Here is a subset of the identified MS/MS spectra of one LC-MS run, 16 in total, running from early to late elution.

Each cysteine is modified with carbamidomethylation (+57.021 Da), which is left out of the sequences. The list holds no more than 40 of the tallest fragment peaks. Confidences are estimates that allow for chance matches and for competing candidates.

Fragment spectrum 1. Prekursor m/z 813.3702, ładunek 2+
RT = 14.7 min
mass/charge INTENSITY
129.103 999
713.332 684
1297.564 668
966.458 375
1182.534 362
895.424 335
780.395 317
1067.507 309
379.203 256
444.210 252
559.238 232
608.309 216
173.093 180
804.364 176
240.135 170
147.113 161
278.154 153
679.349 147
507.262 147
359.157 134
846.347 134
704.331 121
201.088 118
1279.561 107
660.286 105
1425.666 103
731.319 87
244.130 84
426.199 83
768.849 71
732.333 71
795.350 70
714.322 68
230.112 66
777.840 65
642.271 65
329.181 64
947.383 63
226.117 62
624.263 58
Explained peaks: 147.113 [y1 +K], 278.154 [y2 +M], 379.203 [y3 +T], 507.262 [y4 +Q], 608.309 [y5 +T], 679.349 [y6 +A], 780.395 [y7 +T], 895.424 [y8 +D], 966.458 [y9 +A], 1067.507 [y10 +T], 1182.534 [y11 +D], 1297.564 [y12 +D], 1425.666 [y13 +K], 713.332 [y13++], 201.088 [b2 +AE], 329.181 [b3 +K], 444.210 [b4 +D], 559.238 [b5 +D], 660.286 [b6 +T], 731.319 [b7 +A], 846.347 [b8 +D], 129.103 [y1-H2O], 1279.561 [y12-H2O], 704.331 [y13-H2O++], 768.849 [y14-H2O++], 426.199 [b4-H2O], 642.271 [b6-H2O], 173.093 [a2], 804.364 [precursor-H2O++], 230.112 [internal TQ], 244.130 [internal KD], 359.157 [internal KDD]
Suggested sequence: AEKDDTADTATQTMK - 99%
Formula: C64H108N18O29S; Mass error: +0.5 ppm; Cleavages seen: 13 of 14

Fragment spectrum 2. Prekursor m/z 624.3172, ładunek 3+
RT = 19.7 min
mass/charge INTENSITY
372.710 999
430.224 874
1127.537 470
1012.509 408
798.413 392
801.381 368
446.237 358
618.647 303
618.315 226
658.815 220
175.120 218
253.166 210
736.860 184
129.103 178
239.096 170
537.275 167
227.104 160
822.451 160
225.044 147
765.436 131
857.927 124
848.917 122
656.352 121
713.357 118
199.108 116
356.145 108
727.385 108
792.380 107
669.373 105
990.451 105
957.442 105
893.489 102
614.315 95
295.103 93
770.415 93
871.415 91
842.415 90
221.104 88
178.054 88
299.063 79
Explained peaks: 175.120 [y1 +R], 446.237 [y4 +PSS], 372.710 [y7++ +AAR], 430.224 [y8++ +D], 537.275 [y10++ +VD], 658.815 [y13++ +GGE], 736.860 [y15++ +GV], 801.381 [y16++ +E], 669.373 [b7], 798.413 [b8 +E], 1012.509 [b10 +VD], 1127.537 [b11 +D], 713.357 [b14++ +AAR], 848.917 [b17++ +PSS], 656.352 [y6-NH3], 727.385 [y7-NH3], 842.415 [y8-NH3], 957.442 [y9-NH3], 792.380 [y16-H2O++], 253.166 [b2-NH3], 770.415 [a8], 618.315 [precursor-H2O+++], 618.647 [precursor-NH3+++]
Suggested sequence: IREGVGGEVDDAARPSSR - 99%
Formula: C75H127N27O29; Mass error: +0.3 ppm; Cleavages seen: 9 of 17

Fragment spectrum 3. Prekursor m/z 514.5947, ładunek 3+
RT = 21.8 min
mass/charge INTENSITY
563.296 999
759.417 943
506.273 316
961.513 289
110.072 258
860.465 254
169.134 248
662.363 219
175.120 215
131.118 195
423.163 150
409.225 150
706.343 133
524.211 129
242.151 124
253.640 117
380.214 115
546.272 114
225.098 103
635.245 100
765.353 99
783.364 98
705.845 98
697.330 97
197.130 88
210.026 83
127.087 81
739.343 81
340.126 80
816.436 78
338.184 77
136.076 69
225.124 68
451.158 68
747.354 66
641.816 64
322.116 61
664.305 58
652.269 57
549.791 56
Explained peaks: 175.120 [y1 +R], 338.184 [y2 +Y], 409.225 [y3 +A], 506.273 [y4 +P], 253.640 [y4++], 563.296 [y5 +G], 662.363 [y6 +V], 759.417 [y7 +P], 380.214 [y7++], 860.465 [y8 +T], 961.513 [y9 +T], 549.791 [y10++ +H], 242.151 [b2 +IQ], 783.364 [b7], 546.272 [y5-NH3], 641.816 [y12-H2O++], 705.845 [y13-H2O++], 706.343 [y13-NH3++], 225.124 [b2-NH3], 664.305 [b6-H2O], 765.353 [b7-H2O], 169.134 [internal PV-CO], 197.130 [internal PV], 225.098 [internal SH], 322.116 [internal DSH-H2O], 340.126 [internal DSH], 110.072 [H immonium], 136.076 [Y immonium]
Suggested sequence: IQDSHTTPVGPAYR - 99%
Formula: C67H104N20O22; Mass error: -0.7 ppm; Cleavages seen: 11 of 13

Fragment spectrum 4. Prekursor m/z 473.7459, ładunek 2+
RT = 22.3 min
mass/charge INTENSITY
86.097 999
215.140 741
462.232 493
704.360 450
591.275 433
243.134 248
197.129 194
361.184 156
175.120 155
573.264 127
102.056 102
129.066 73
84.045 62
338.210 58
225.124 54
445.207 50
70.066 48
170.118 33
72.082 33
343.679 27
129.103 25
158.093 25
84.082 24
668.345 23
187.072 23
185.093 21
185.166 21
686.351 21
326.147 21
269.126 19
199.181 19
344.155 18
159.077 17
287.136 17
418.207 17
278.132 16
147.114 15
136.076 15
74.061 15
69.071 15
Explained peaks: 175.120 [y1 +R], 361.184 [y3 +GE], 462.232 [y4 +T], 591.275 [y5 +E], 704.360 [y6 +L], 243.134 [b2 +EI], 158.093 [y1-NH3], 287.136 [y2-NH3], 344.155 [y3-NH3], 445.207 [y4-NH3], 573.264 [y5-H2O], 686.351 [y6-H2O], 343.679 [y6-H2O++], 225.124 [b2-H2O], 338.210 [b3-H2O], 102.056 [a1], 215.140 [a2], 159.077 [internal TG], 187.072 [internal GE], 74.061 [T immonium], 84.045 [E-H2O immonium], 86.097 [L/I immonium]
Suggested sequence: EILETGER - 99%
Formula: C39H67N11O16; Mass error: +0.6 ppm; Cleavages seen: 5 of 7

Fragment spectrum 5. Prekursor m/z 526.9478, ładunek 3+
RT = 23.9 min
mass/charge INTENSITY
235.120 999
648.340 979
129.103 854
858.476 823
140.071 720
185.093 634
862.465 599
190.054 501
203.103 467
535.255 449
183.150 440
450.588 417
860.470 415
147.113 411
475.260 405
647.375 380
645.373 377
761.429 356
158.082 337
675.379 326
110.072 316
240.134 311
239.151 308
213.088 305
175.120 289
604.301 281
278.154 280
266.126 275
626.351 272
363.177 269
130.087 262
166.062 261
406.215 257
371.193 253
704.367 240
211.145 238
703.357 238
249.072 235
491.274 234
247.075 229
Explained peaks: 147.113 [y1 +K], 278.154 [y2 +M], 406.215 [y3 +Q], 535.255 [y4 +E], 648.340 [y5 +L], 761.429 [y6 +I], 858.476 [y7 +P], 626.351 [y10++ +HQK], 129.103 [y1-H2O], 130.087 [y1-NH3], 213.088 [b2-H2O], 703.357 [b6-H2O], 203.103 [a2], 363.177 [internal PHQ], 371.193 [internal LEQ], 491.274 [internal PHQK], 110.072 [H immonium]
Suggested sequence: ETPHQKPILEQMK - 99%
Formula: C69H115N19O21S; Mass error: -1.3 ppm; Cleavages seen: 8 of 12

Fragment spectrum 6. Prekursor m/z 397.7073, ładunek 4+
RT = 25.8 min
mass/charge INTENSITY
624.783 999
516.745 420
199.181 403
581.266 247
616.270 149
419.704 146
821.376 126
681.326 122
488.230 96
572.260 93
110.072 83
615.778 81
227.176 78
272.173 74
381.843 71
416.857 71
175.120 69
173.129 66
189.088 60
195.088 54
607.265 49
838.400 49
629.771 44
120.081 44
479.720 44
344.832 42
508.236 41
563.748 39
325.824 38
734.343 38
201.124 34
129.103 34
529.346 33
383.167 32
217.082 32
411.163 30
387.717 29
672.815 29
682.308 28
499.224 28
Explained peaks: 175.120 [y1 +R], 272.173 [y2 +P], 838.400 [y6], 419.704 [y6++], 488.230 [y7++ +H], 325.824 [y7+++], 516.745 [y8++ +G], 344.832 [y8+++], 581.266 [y9++ +E], 624.783 [y10++ +S], 416.857 [y10+++], 681.326 [y11++ +L], 227.176 [b2 +LL], 734.343 [y5-NH3], 821.376 [y6-NH3], 479.720 [y7-NH3++], 508.236 [y8-NH3++], 572.260 [y9-H2O++], 615.778 [y10-H2O++], 616.270 [y10-NH3++], 672.815 [y11-NH3++], 199.181 [a2], 173.129 [internal LS-CO], 189.088 [internal SE-CO], 195.088 [internal GH], 201.124 [internal LS], 217.082 [internal SE], 411.163 [internal SEGH], 110.072 [H immonium]
Suggested sequence: LLLSEGHSCYRPR - 99%
Formula: C68H110N22O20S; Mass error: +0.8 ppm; Cleavages seen: 8 of 12

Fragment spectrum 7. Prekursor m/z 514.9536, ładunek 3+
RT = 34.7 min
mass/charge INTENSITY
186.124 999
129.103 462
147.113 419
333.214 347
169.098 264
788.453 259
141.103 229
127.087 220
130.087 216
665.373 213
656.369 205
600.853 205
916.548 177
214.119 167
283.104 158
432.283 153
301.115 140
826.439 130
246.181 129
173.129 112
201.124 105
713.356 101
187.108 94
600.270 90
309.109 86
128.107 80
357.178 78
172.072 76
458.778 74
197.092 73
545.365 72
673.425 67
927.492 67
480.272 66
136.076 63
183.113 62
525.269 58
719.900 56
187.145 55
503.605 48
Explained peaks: 147.113 [y1 +K], 246.181 [y2 +V], 333.214 [y3 +S], 432.283 [y4 +V], 545.365 [y5 +L], 673.425 [y6 +Q], 788.453 [y7 +D], 916.548 [y8 +K], 458.778 [y8++], 600.853 [y11++ +GNL], 665.373 [y12++ +E], 214.119 [b2 +NV], 129.103 [y1-H2O], 130.087 [y1-NH3], 656.369 [y12-H2O++], 197.092 [b2-NH3], 186.124 [a2], 169.098 [internal VS-H2O], 172.072 [internal GN], 187.108 [internal VS], 283.104 [internal EGN-H2O], 301.115 [internal EGN], 357.178 [internal DQL]
Suggested sequence: NVEGNLKDQLVSVK - 99%
Formula: C66H115N19O23; Mass error: -1.5 ppm; Cleavages seen: 10 of 13

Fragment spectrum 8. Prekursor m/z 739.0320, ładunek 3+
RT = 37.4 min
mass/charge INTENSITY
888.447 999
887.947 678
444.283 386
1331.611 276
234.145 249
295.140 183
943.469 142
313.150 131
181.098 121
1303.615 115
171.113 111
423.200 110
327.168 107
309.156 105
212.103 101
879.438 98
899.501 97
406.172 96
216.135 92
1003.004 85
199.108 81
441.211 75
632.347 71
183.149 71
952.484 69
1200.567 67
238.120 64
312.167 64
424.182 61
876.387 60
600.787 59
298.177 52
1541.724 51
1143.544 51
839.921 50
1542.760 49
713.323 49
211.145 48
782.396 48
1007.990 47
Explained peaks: 234.145 [y2 +SK], 444.283 [y4 +PI], 632.347 [y6 +GM], 899.501 [y9 +PGL], 782.396 [y14++], 887.947 [y16++ +PN], 212.103 [b3 +GGP], 313.150 [b4 +T], 441.211 [b5 +Q], 216.135 [y2-H2O], 879.438 [y16-NH3++], 943.469 [y17-NH3++], 295.140 [b4-H2O], 423.200 [b5-H2O], 424.182 [b5-NH3], 171.113 [internal GL], 181.098 [internal PT-H2O], 183.149 [internal PI-CO], 199.108 [internal PT], 211.145 [internal PI], 298.177 [internal PIS], 309.156 [internal PTQ-H2O], 327.168 [internal PTQ], 713.323 [internal PNSEER], 888.447 [y16++ M+1]
Suggested sequence: GGPTQPNSEERYPGLGMPISK - 90%
Formula: C95H151N27O32S; Mass error: +0.1 ppm; Cleavages seen: 8 of 20

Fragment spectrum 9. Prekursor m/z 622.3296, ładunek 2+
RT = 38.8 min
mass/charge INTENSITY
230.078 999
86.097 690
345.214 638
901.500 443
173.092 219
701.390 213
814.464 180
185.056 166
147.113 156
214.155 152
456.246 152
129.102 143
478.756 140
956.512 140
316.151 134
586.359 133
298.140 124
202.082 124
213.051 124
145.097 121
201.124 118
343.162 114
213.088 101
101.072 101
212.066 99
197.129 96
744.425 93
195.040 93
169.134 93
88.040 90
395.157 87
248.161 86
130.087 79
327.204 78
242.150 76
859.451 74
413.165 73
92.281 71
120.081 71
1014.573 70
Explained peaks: 147.113 [y1 +K], 248.161 [y2 +T], 345.214 [y3 +P], 586.359 [y5 +LQ], 701.390 [y6 +D], 814.464 [y7 +L], 901.500 [y8 +S], 230.078 [b2 +DN], 343.162 [b3 +I], 129.102 [y1-H2O], 130.087 [y1-NH3], 327.204 [y3-H2O], 456.246 [y4-NH3], 212.066 [b2-H2O], 213.051 [b2-NH3], 413.165 [b4-NH3], 88.040 [a1], 202.082 [a2], 201.124 [internal IS], 214.155 [internal LQ-CO], 242.150 [internal LQ], 298.140 [internal SLD-H2O], 316.151 [internal SLD], 86.097 [L/I immonium], 101.072 [Q immonium]
Suggested sequence: DNISLDLQPTK - 99%
Formula: C53H90N14O20; Mass error: -0.8 ppm; Cleavages seen: 8 of 10

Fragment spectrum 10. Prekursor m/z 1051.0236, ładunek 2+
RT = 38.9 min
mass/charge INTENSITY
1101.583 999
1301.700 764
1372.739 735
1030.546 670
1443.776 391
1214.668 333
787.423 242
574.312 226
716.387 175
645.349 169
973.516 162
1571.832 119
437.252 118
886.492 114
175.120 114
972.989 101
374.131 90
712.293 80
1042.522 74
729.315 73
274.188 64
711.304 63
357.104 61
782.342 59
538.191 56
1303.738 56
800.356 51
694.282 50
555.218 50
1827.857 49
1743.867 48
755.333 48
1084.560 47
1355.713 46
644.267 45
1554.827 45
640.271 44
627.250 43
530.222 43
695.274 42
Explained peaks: 175.120 [y1 +R], 274.188 [y2 +V], 437.252 [y3 +Y], 574.312 [y4 +H], 645.349 [y5 +A], 716.387 [y6 +A], 787.423 [y7 +A], 886.492 [y8 +V], 973.516 [y9 +S], 1030.546 [y10 +G], 1101.583 [y11 +A], 1214.668 [y12 +I], 1301.700 [y13 +S], 1372.739 [y14 +A], 1443.776 [y15 +A], 1571.832 [y16 +Q], 1743.867 [y18 +GD], 972.989 [y20++ +SN], 530.222 [b6], 729.315 [b8 +QA], 800.356 [b9 +A], 1827.857 [b20], 1084.560 [y11-NH3], 1355.713 [y14-NH3], 640.271 [b7-H2O], 711.304 [b8-H2O], 712.293 [b8-NH3], 782.342 [b9-H2O], 1042.522 [precursor-NH3++], 374.131 [internal SNGD]
Suggested sequence: GVSNGDQAASIAGSVAAAHYVR - 99%
Formula: C88H141N29O31; Mass error: -1.0 ppm; Cleavages seen: 18 of 21

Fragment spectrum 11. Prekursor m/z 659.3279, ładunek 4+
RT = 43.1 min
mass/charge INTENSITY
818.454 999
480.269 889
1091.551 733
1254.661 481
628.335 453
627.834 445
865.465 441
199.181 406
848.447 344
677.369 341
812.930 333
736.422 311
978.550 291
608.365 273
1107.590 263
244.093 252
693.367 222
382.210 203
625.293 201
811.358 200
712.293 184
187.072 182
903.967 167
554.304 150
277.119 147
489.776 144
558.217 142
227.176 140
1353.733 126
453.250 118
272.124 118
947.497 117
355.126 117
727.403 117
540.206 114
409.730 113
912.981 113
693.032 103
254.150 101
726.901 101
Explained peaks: 480.269 [y4], 608.365 [y5 +K], 736.422 [y6 +Q], 865.465 [y7 +E], 978.550 [y8 +I], 489.776 [y8++], 1107.590 [y9 +E], 554.304 [y9++], 1254.661 [y10 +F], 627.834 [y10++], 1353.733 [y11 +V], 677.369 [y11++], 726.901 [y12++ +V], 812.930 [y14++ +GD], 848.447 [y15++ +A], 693.032 [y19+++], 187.072 [b2 +GE], 244.093 [b3 +G], 558.217 [b6 +DQA], 712.293 [b8 +PG], 811.358 [b9 +V], 903.967 [y16-NH3++], 540.206 [b6-H2O], 254.150 [internal PGV], 272.124 [internal GDV], 277.119 [internal FE], 382.210 [internal PGVQ], 628.335 [y10++ M+1], 693.367 [y19+++ M+1], 727.403 [y12++ M+1]
Suggested sequence: GEGDQAPGVQAGDVVFEIEQKPHAR - 99%
Formula: C113H176N34O39; Mass error: -0.3 ppm; Cleavages seen: 16 of 24

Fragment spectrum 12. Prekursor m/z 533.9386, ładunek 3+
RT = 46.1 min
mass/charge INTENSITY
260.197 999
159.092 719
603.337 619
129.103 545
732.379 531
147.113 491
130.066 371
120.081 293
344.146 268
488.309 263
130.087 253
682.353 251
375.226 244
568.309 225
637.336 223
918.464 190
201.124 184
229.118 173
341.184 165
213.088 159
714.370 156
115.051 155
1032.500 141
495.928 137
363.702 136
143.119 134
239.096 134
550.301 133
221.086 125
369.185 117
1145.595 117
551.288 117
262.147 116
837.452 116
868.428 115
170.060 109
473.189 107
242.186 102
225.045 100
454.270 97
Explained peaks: 147.113 [y1 +K], 260.197 [y2 +L], 375.226 [y3 +D], 488.309 [y4 +L], 603.337 [y5 +D], 732.379 [y6 +E], 918.464 [y7 +W], 1032.500 [y8 +N], 1145.595 [y9 +L], 637.336 [y10++ +K], 495.928 [y12+++ +PD], 115.051 [b2 +GG], 568.309 [b6], 682.353 [b7 +N], 868.428 [b8 +W], 129.103 [y1-H2O], 130.087 [y1-NH3], 242.186 [y2-H2O], 714.370 [y6-H2O], 550.301 [b6-H2O], 551.288 [b6-NH3], 201.124 [internal DL-CO], 213.088 [internal PD], 229.118 [internal DL], 341.184 [internal PDK], 344.146 [internal DLD], 454.270 [internal PDKL], 473.189 [internal EDLD], 159.092 [W immonium]
Suggested sequence: GGPDKLNWEDLDLK - 99%
Formula: C71H110N18O24; Mass error: -0.0 ppm; Cleavages seen: 11 of 13

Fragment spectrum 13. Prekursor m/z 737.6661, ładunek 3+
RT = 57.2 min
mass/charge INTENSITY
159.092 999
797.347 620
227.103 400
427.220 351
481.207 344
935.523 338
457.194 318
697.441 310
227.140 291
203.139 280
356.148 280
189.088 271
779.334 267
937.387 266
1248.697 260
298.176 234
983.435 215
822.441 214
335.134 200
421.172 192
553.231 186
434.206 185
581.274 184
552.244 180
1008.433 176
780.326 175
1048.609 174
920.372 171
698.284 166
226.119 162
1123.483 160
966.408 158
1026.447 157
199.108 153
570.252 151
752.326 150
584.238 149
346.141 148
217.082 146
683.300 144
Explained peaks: 203.139 [y2 +IA], 217.082 [b2 +DT], 421.172 [b4 +FG], 584.238 [b5 +Y], 698.284 [b6 +N], 797.347 [b7 +V], 983.435 [b8 +W], 346.141 [b3-H2O], 779.334 [b7-H2O], 780.326 [b7-NH3], 966.408 [b8-NH3], 189.088 [a2], 335.134 [internal GYN], 356.148 [internal PEE], 434.206 [internal GYNV], 457.194 [internal PEET], 570.252 [internal PENGTA], 159.092 [W immonium]
Suggested sequence: DTFGYNVWPEETPENGTAIA - 90%
Formula: C99H139N23O35; Mass error: -1.8 ppm; Cleavages seen: 7 of 19

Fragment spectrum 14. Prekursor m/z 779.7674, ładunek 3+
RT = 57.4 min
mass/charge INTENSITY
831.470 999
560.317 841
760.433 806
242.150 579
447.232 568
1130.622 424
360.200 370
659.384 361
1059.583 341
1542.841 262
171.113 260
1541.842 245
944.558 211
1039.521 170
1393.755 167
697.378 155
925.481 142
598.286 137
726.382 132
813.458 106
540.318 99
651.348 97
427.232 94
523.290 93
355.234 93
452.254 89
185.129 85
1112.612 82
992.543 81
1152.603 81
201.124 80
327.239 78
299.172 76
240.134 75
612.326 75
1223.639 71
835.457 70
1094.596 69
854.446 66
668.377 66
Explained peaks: 360.200 [y4], 447.232 [y5 +S], 560.317 [y6 +L], 659.384 [y7 +V], 760.433 [y8 +T], 831.470 [y9 +A], 944.558 [y10 +I], 1059.583 [y11 +D], 1130.622 [y12 +A], 1541.842 [y16], 171.113 [b2 +GI], 242.150 [b3 +A], 355.234 [b4 +L], 540.318 [b6 +NA], 668.377 [b7 +Q], 1094.596 [b11], 1393.755 [b14 +IAD], 697.378 [b14++], 813.458 [y9-H2O], 1112.612 [y12-H2O], 452.254 [b5-NH3], 523.290 [b6-NH3], 651.348 [b7-NH3], 327.239 [a4], 185.129 [internal IA], 201.124 [internal SI], 299.172 [internal ALN], 427.232 [internal LNAQ], 598.286 [internal PNSIAD], 1542.841 [y16 M+1]
Suggested sequence: GIALNAQKPNSIADIATVLSGAGR - 99%
Formula: C100H173N31O33; Mass error: -0.4 ppm; Cleavages seen: 16 of 23

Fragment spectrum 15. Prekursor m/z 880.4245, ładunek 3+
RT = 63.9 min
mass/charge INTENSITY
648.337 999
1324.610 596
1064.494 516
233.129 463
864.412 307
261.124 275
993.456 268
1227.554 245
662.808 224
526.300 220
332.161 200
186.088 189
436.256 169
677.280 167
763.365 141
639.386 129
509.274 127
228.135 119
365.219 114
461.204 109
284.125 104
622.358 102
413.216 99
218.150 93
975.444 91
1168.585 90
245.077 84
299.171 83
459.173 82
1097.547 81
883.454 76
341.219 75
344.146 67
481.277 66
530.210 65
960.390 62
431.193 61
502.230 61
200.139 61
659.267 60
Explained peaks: 218.150 [y2 +AK], 365.219 [y3 +F], 436.256 [y4 +A], 648.337 [y6 +PD], 763.365 [y7 +D], 864.412 [y8 +T], 993.456 [y9 +E], 1064.494 [y10 +A], 1227.554 [y11 +Y], 1324.610 [y12 +P], 662.808 [y12++], 186.088 [b2 +AN], 299.171 [b3 +I], 413.216 [b4 +N], 526.300 [b5 +L], 639.386 [b6 +I], 883.454 [b8 +DE], 1097.547 [b10 +VD], 1168.585 [b11 +A], 200.139 [y2-H2O], 975.444 [y9-H2O], 509.274 [b5-NH3], 622.358 [b6-NH3], 228.135 [internal NI], 233.129 [internal PY-CO], 245.077 [internal DE], 261.124 [internal PY], 284.125 [internal PDA], 332.161 [internal PYA], 341.219 [internal INL], 344.146 [internal DEV], 431.193 [internal DAFP], 459.173 [internal DEVD], 461.204 [internal PYAE], 502.230 [internal PDAFA], 677.280 [internal PYAETD]
Suggested sequence: ANINLIDEVDAFPYAETDPDAFAK - 99%
Formula: C119H175N27O41; Mass error: +3.0 ppm; Cleavages seen: 18 of 23

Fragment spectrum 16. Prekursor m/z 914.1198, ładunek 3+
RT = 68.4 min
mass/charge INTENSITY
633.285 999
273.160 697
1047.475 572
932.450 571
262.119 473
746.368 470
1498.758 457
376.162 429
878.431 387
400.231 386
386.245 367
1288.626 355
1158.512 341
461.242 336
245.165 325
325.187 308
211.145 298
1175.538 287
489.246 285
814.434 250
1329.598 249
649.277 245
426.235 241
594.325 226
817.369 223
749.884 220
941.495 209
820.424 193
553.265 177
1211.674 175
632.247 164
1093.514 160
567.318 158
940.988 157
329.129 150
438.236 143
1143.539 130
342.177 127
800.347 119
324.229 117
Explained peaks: 633.285 [y6], 746.368 [y7 +L], 932.450 [y8 +W], 1047.475 [y9 +D], 1175.538 [y10 +Q], 1288.626 [y11 +L], 1498.758 [y13 +PL], 749.884 [y13++], 262.119 [b2 +FN], 376.162 [b3 +N], 489.246 [b4 +L], 649.277 [b5 +C], 817.369 [b7 +PA], 1158.512 [y10-NH3], 632.247 [b5-NH3], 800.347 [b7-NH3], 211.145 [internal PL], 324.229 [internal PLL], 325.187 [internal PLN], 329.129 [internal CPA], 342.177 [internal NNL], 426.235 [internal PLNT], 567.318 [internal PLLQD], 594.325 [internal PAPLNT]
Suggested sequence: FNNLCPAPLNTPLLQDWLGDDQAK - 99%
Formula: C122H186N32O38S; Mass error: +1.8 ppm; Cleavages seen: 12 of 23

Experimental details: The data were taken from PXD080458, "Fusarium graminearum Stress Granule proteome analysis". Species sampled: Fusarium graminearum. Experimental condition: extract: stress granule-enriched fraction. Peptides were generated by digestion with trypsin. MS/MS acquired on Q Exactive.